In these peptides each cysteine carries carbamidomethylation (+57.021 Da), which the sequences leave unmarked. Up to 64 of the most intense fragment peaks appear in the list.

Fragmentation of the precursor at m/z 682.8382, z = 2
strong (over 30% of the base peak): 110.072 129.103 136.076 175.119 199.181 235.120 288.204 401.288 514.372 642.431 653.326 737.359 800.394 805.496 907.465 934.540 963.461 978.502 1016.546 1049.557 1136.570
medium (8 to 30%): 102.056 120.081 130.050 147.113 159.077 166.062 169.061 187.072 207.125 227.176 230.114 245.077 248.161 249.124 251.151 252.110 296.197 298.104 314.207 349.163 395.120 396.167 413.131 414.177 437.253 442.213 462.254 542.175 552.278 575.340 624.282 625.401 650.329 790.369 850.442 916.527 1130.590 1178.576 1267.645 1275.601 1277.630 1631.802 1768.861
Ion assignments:
102.056  a1
136.076  imm. Y
159.077  a2
169.061  b2-H2O
175.119  y1
187.072  b2
288.204  y2
298.104  b3-H2O
401.288  y3
413.131  b4-H2O
514.372  y4
542.175  b5-H2O
625.401  y5-NH3
642.431  y5
805.496  y6
916.527  y7-H2O
934.540  y7
1049.557  y8
Putative peptide: EGEDEYQLILR, 99%
Modifications: none; Molecular formula: C59H93N15O22; Theoretical neutral mass: 1363.6620 Da; Intensity explained: 34%; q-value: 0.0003; Source protein: Formate hydrogenlyase transcriptional activator FlhA (flhA, A0A7H8UGS8); Location: 639-649; Observed mass: 1363.662 Da; Stretches of unproven order: E1-G2

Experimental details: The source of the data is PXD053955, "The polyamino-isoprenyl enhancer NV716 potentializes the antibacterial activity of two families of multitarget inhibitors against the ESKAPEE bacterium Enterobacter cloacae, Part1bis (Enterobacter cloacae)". The sample analysed here came from Enterobacter cloacae. Sample conditions: strain: ATCC 23355; material: cell lysate; extract: streptavidin enrichment of click-labelled proteins. For digestion, trypsin was used. MS instrument: Q Exactive Plus. Charge deconvolution was applied to those fragments whose charge was readable.